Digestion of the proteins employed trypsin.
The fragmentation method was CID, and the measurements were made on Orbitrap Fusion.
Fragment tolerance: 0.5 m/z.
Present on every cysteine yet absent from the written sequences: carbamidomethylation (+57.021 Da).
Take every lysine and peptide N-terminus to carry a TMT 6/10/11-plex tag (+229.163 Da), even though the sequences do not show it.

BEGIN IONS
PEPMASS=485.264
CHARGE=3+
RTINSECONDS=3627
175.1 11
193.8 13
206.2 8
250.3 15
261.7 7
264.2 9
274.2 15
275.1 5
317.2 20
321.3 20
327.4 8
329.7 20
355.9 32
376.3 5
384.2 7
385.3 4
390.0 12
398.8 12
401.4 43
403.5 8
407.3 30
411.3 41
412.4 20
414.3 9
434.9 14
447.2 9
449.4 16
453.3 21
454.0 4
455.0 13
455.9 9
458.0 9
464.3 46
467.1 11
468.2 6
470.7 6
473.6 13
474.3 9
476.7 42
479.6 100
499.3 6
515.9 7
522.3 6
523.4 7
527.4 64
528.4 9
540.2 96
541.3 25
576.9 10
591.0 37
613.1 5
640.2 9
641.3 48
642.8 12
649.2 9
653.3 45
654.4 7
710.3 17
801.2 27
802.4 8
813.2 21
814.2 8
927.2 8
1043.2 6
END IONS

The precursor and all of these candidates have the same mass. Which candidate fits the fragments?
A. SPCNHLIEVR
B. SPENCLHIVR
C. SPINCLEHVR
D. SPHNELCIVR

The peptide is SPINCLEHVR (C).

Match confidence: confident
Marked peaks: 175.1 y1+, 274.2 y2+, 411.3 y3+, 206.2 y3++, 540.2 y4+, 653.3 y5+, 327.4 y5++, 407.3 y6++, 464.3 y7++, 317.2 b1+, 414.3 b2+, 527.4 b3+, 641.3 b4+, 801.2 b5+, 401.4 b5++, 458.0 b6++, 591.0 b8++, 523.4 y4-NH3+, 499.3 a3+, 479.6 p-H2O+++, 528.4 b3+ isotope, 541.3 y4+ isotope, 654.4 y5+ isotope, 802.4 b5+ isotope